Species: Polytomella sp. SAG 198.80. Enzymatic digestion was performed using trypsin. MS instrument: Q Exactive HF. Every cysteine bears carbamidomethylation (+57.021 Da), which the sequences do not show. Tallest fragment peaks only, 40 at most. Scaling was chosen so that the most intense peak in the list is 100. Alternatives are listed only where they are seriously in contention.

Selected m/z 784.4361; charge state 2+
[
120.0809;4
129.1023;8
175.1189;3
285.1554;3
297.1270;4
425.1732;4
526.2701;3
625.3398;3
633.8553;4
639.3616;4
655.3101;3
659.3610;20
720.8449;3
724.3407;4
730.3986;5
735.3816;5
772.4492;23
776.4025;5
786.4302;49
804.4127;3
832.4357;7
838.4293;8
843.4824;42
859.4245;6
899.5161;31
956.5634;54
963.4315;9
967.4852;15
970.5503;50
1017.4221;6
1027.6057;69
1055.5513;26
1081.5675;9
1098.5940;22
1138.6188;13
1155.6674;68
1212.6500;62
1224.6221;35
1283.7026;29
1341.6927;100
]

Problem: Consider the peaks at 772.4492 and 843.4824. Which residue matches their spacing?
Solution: The step is 71.0332; alanine (A) has residue mass 71.0371 and matches it.

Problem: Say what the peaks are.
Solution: y1 (175.1189); y5 (659.3610); y6 (772.4492); y7 (843.4824); y8 (956.5634); y9 (1027.6057); y10 (1155.6674); y11 (1283.7026); b3 (285.1554); y10-17 (1138.6188); y11-17^2+ (633.8553); a2 (129.1023)

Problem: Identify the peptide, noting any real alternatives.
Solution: VGQQQALALGQWLR [almost certain, 99%]